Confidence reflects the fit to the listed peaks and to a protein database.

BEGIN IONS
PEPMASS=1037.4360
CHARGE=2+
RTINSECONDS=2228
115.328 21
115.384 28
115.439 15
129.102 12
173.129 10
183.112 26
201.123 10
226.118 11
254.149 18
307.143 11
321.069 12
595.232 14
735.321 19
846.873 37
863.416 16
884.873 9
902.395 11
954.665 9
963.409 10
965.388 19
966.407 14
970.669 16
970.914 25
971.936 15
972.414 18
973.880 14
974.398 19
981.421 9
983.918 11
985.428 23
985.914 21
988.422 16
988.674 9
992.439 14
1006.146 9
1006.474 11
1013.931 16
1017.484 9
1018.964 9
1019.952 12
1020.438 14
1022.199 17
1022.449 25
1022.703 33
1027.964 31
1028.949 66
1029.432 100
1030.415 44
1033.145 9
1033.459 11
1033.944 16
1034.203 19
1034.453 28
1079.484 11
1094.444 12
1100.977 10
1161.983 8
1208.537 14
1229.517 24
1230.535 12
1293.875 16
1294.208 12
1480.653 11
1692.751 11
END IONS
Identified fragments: y2 +C[Carbamidomethyl]K at 307.143, y4 +C[Carbamidomethyl]Q at 595.232, b2 +C[Carbamidomethyl]C[Carbamidomethyl] at 321.069, y1-18 at 129.102
Sequence: C[Carbamidomethyl]C[Carbamidomethyl]TEMSELRSPKC[Carbamidomethyl]QC[Carbamidomethyl]K
How sure: about even, 60%
Could also be: none close
Observed mass: 2072.857 Da

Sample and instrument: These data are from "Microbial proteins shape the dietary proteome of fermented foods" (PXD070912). The sample: material: tempeh; extract: SDS lysate, S-Trap tryptic peptides. Peptides were generated by digestion with trypsin. Spectra were acquired by HCD fragmentation; the instrument was Orbitrap Exploris 480.